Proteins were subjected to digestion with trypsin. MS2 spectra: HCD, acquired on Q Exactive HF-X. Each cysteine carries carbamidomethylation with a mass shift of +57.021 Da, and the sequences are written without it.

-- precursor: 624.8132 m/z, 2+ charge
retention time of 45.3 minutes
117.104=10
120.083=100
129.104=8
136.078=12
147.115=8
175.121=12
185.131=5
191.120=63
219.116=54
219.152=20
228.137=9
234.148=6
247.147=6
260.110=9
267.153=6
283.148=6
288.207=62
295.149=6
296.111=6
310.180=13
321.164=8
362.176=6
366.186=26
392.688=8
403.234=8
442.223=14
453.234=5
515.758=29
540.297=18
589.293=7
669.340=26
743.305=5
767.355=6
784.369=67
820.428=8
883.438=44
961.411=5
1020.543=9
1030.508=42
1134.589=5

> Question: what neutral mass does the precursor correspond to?
That works out to 1247.612 Da: (m/z − 1.00728) × 2.

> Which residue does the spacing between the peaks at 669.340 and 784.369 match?
A gap of 115.029 fits aspartate (D), residue mass 115.027.

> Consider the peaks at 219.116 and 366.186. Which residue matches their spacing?
Delta = 147.070; match: phenylalanine (F) (residue mass 147.068).

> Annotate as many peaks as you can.
| m/z | ion |
|---|---|
| 120.083 | immonium F |
| 784.369 | y(6) |
| 191.120 | a(2) |
| 288.207 | y(2) |
| 219.116 | b(2) |
| 883.438 | y(7) |
| 1030.508 | y(8) |
| 515.758 | y(8)++ |
| 366.186 | b(3) |
| 669.340 | y(5) |
| 219.152 | int FV-CO |
| 540.297 | y(4) |
| 442.223 | y(7)++ |
| 175.121 | y(1) |
| 392.688 | y(6)++ |
| 403.234 | y(3) |
| 589.293 | y(9)++ |
| 267.153 | int FF-CO |
| 247.147 | int FV |
| 362.176 | int FVD |
| 295.149 | int FF |
| 961.411 | b(8) |

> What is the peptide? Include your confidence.
AFFVDEHDLR
Assignment confidence: 99%

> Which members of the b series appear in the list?
b2, b3 and b8.